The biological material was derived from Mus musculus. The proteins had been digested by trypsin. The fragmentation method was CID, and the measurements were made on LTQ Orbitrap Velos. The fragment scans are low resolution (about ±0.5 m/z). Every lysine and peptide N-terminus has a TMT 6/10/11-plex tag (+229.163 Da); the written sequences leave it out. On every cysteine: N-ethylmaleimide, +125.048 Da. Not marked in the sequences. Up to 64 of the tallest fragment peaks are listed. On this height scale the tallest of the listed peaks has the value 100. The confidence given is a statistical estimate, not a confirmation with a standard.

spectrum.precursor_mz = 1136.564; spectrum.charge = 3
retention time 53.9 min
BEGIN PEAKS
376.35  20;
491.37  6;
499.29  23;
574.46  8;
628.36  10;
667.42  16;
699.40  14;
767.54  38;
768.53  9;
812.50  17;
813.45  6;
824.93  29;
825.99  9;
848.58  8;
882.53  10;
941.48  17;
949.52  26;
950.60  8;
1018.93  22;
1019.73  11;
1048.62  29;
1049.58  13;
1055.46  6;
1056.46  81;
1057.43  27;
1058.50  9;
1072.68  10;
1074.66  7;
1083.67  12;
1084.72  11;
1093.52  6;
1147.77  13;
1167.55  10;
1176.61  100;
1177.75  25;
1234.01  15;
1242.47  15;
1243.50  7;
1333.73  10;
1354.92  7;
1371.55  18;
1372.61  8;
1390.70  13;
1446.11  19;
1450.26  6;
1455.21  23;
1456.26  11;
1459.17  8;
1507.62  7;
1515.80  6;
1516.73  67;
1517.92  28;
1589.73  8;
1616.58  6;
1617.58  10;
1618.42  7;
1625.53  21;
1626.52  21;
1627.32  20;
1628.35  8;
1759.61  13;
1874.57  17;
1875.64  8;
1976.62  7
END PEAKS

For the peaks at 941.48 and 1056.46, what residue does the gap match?
Peak-to-peak difference 114.98; matches aspartate (D), residue mass 115.03.

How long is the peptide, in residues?
Number of residues: 25.

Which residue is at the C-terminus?
Lysine, K.

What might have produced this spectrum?
GPDEAIEDGEEGSEDDAEWVVTKDK, confident

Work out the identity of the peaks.
376.35 y1 | 491.37 y2 | 848.58 y3 | 949.52 y4 | 1048.62 y5 | 1147.77 y6 | 574.46 y6++ | 1333.73 y7 | 667.42 y7++ | 767.54 y9++ | 824.93 y10++ | 882.53 y11++ | 1018.93 y14++ | 1083.67 y15++ | 1176.61 y17++ | 1234.01 y18++ | 1354.92 y20++ | 1390.70 y21++ | 1455.21 y22++ | 499.29 b3 | 628.36 b4 | 699.40 b5 | 812.50 b6 | 941.48 b7 | 1056.46 b8 | 1242.47 b10 | 1371.55 b11 | 1759.61 b15 | 1874.57 b16 | 1459.17 b23++ | 1516.73 b24++ | 1074.66 y15-H2O++ | 1167.55 y17-H2O++ | 1446.11 y22-H2O++ | 1450.26 b23-H2O++ | 1507.62 b24-H2O++ | 813.45 b6 isotope | 950.60 y4 isotope | 1049.58 y5 isotope | 1057.43 b8 isotope | 1243.50 b10 isotope | 1372.61 b11 isotope | 1875.64 b16 isotope

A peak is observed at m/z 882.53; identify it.
The ion observed at m/z 882.53 is y11++. It represents the last 11 residues (DDAEWVVTKDK), charge 2+.